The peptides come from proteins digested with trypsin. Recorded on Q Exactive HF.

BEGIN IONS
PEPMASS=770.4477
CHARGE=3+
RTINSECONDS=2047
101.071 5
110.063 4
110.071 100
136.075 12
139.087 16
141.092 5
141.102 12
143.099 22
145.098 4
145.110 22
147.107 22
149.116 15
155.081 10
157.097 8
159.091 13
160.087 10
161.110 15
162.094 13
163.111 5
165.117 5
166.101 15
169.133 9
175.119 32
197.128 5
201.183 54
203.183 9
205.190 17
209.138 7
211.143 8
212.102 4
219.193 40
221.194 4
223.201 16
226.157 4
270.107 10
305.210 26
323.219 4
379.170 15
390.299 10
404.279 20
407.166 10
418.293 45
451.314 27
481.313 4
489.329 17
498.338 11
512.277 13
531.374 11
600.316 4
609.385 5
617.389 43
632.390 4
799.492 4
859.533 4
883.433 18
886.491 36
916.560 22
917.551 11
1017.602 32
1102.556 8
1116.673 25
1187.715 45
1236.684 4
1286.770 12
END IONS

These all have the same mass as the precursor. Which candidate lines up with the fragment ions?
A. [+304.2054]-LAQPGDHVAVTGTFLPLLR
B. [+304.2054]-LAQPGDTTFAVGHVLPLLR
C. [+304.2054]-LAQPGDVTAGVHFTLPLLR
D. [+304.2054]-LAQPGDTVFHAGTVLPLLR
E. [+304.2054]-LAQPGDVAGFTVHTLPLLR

Choice A, [+304.2054]-LAQPGDHVAVTGTFLPLLR.

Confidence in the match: confident, 99%
Annotated peaks: imm H at 110.071, b_1 at 418.293, y_11 at 1187.715, b_3 at 617.389, b_6 at 886.491, y_9 at 1017.602, y_1 at 175.119, intact tag at 305.210, y_10 at 1116.673, y_8 at 916.560, b_2 at 489.329, b_7++ at 512.277, y_12 at 1286.770, y_4 at 498.338, internal-PGDH at 407.166, internal-PG at 155.081, internal-PGD at 270.107, a_1 at 390.299, internal-LP at 211.143, imm Q at 101.071, y_4-NH3 at 481.313, y_7 at 859.533